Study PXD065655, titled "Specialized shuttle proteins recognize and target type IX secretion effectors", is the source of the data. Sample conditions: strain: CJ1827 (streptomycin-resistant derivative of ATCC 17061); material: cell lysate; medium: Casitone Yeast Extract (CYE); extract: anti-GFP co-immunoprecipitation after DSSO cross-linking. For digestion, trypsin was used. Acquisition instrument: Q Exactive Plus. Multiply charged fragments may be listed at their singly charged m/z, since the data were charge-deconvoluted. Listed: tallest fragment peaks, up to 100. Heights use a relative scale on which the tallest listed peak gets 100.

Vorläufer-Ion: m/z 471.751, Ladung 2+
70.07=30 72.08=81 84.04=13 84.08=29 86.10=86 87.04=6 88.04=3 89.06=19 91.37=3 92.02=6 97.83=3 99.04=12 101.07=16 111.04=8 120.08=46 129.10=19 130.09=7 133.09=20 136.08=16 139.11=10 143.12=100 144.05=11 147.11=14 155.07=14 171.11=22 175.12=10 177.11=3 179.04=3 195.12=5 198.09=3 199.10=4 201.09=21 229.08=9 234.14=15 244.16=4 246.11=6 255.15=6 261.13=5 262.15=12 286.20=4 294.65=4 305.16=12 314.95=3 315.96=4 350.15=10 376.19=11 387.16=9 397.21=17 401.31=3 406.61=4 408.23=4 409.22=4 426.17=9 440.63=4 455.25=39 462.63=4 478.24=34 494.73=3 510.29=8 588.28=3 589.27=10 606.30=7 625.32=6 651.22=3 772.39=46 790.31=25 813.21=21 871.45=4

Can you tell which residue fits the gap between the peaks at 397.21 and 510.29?
A gap of 113.08 fits leucine or isoleucine (L/I), residue mass 113.08.

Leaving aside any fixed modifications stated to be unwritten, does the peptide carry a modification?
No modifications to list.

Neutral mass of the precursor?
A neutral mass of 941.487 Da follows from (m/z − 1.00728) × 2.

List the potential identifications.
AVFDLYSK - 0.99

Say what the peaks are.
a2	143.12
immonium L/I	86.10
immonium V	72.08
immonium F	120.08
y6	772.39
immonium K-NH3	84.08
b2	171.11
y1-H2O	129.10
y3	397.21
immonium Y	136.08
y2	234.14
y1	147.11
FDL internal	376.19
y4	510.29
y1-NH3	130.09
y5	625.32
y7	871.45
immonium D	88.04